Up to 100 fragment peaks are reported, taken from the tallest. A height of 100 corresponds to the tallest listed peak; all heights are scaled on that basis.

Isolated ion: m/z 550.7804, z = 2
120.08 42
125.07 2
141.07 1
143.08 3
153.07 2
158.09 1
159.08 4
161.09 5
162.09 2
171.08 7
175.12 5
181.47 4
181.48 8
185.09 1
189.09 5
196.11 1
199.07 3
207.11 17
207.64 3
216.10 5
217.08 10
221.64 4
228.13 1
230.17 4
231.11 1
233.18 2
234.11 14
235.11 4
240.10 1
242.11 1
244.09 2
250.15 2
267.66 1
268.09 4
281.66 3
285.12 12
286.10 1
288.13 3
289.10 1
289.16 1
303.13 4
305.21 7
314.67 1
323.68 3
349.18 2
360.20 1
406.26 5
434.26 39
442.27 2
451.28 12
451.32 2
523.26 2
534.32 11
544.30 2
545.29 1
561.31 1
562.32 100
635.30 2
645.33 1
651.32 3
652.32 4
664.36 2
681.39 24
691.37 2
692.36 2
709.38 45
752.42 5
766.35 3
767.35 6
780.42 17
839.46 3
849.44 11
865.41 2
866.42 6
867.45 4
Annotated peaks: [(234.11, "y2 +TN"), (434.26, "b1 +[TMTpro]-E"), (562.32, "b2 +Q"), (709.38, "b3 +F"), (780.42, "b4 +A"), (867.45, "b5 +S"), (216.10, "y2-H2O"), (217.08, "y2-NH3"), (303.13, "y3-H2O"), (544.30, "b2-H2O"), (545.29, "b2-NH3"), (691.37, "b3-H2O"), (692.36, "b3-NH3"), (849.44, "b5-H2O"), (406.26, "a1"), (534.32, "a2"), (681.39, "a3"), (752.42, "a4"), (839.46, "a5"), (141.07, "AS-H2O internal"), (159.08, "AS internal"), (161.09, "ST-CO internal"), (171.08, "ST-H2O internal"), (189.09, "ST internal"), (120.08, "imm(F)"), (305.21, "intact tag")]
Best candidate: [TMTpro]-EQFASTN, 0.90
Elemental formula: C41[13C]7H74N10[15N]2O17
Monoisotopic mass: 1099.5470 Da
Error: -0.7 ppm
Explained intensity: 70%
Measured neutral mass: 1099.546 Da
Residues whose order the peaks leave open: T6-N7

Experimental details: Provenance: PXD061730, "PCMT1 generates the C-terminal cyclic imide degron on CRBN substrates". Organisms in this study: Homo sapiens and Mus musculus. Recorded for this sample: run type: fraction series; material: hippocampus; tmt channels: wild type and Crbn knockout mice (4 each); fraction: 10. Digested with trypsin. MS instrument: Orbitrap Eclipse | fragmentation: HCD.